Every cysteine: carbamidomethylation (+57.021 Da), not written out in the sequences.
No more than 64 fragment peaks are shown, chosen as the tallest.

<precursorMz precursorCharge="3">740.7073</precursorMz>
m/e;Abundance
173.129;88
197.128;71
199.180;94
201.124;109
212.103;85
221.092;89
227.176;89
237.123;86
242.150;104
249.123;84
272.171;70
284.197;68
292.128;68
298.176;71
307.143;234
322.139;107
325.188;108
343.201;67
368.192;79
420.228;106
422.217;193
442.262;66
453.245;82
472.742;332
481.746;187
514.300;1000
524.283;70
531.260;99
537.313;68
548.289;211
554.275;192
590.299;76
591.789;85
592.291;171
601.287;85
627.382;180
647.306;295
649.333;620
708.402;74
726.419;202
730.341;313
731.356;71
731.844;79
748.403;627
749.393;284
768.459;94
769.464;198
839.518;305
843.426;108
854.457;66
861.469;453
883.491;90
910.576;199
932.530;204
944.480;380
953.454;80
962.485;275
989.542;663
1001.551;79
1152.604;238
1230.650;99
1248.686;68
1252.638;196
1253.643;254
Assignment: [Acetyl]-M[Oxidation]SSELFTLTYGALVTQLCK [0.90]
Mods: acetylation on the N-terminus and oxidation on M1; Calculated mass: 2219.0854 Da; Mass error: +6.6 ppm; From protein: Trafficking protein particle complex subunit 3 (TRAPPC3, O43617); Species: Homo sapiens; Observed mass: 2219.100 Da; Residues whose order the peaks leave open: M1-L8, A12-L13, C18-K19
Annotation:
307.143,y2
420.228,y3
548.289,y4
649.333,y5
748.403,y6
932.530,y8
989.542,y9
1152.604,y10
1253.643,y11
531.260,y4-NH3
242.150,GAL internal
284.197,ALV internal
292.128,YGA internal
322.139,TYG internal
442.262,LVTQ internal

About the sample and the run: The sample was obtained from Homo sapiens. The sample: run type: fraction series; strain: Hep3B; material: cells; health: hepatocellular carcinoma; method: Q Exactive, data-dependent LC-MS/MS; fraction: fraction 20. Acquired with HCD fragmentation.